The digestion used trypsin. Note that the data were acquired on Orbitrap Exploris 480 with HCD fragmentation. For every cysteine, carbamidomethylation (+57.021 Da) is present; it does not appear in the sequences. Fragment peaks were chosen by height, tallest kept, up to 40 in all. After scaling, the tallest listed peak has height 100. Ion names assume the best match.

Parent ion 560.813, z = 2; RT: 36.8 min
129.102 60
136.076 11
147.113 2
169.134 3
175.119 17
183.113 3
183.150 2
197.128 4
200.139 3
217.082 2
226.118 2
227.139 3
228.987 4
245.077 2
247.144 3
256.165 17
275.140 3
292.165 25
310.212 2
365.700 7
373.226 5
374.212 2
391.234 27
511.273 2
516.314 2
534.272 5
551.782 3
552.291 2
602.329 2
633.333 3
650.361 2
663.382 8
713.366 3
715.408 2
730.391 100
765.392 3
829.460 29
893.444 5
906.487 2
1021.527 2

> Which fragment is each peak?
{"immonium Y": 136.08, "internal VP-CO": 169.13, "y1": 175.12, "internal VP": 197.13, "b2-NH3": 275.14, "b2": 292.17, "internal PVL": 310.21, "y6 2+": 365.70, "b3-H2O": 373.23, "b3": 391.23, "y4": 534.27, "y5": 633.33, "y6-NH3": 713.37, "y6": 730.39, "y7": 829.46}

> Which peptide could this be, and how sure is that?
YKVPVLMDR, 0.99

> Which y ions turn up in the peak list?
y1, y4, y5, y6 and y7.

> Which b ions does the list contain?
b2 and b3.

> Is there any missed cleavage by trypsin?
1 in total, after K2.

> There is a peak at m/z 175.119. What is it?
The m/z 175.119 peak is y1, meaning the last residue (R), charge 1+.